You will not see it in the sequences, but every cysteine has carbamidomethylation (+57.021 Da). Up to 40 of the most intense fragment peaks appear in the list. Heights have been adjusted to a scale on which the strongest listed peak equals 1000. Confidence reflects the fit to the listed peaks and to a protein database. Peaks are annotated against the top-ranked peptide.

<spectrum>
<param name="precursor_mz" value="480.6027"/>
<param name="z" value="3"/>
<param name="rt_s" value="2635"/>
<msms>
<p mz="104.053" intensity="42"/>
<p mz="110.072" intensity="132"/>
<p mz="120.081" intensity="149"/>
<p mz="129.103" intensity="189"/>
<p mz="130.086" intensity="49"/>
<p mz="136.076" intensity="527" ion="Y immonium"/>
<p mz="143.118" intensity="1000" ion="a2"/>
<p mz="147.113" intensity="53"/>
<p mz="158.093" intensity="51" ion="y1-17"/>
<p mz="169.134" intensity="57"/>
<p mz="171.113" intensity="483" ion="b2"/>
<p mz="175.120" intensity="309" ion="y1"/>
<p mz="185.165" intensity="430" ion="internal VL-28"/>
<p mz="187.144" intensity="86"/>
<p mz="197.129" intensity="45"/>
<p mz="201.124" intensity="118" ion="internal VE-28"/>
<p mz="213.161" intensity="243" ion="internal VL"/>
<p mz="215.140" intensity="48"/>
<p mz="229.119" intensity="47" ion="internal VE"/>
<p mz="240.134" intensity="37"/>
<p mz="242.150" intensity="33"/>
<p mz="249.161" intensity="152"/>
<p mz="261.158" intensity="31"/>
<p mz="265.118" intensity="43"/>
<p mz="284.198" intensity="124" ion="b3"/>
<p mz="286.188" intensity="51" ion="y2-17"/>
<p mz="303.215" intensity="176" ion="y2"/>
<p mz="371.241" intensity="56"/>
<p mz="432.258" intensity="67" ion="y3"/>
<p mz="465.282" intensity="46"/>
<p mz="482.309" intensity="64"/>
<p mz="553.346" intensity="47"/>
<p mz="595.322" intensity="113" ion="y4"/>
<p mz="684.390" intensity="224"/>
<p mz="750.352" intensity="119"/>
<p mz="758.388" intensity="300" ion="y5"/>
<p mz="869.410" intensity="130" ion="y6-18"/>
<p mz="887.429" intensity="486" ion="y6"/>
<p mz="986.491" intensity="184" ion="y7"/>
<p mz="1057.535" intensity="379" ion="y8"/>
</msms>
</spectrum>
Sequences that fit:
#1 AVLVAVEYYEKR (confidence 99%)
Formula: C67H106N16O19
Theoretical neutral mass: 1438.7820 Da
Precursor error: +3.0 ppm
Backbone bonds with an ion: 10 of 11
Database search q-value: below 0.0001
Neutral mass: 1438.786 Da
Order not fixed by the main ion series: A1-V2

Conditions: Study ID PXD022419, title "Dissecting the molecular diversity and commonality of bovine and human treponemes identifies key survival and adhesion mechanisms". The sample: material: cell pellet. Digestion enzyme: trypsin. Acquisition instrument: Q Exactive.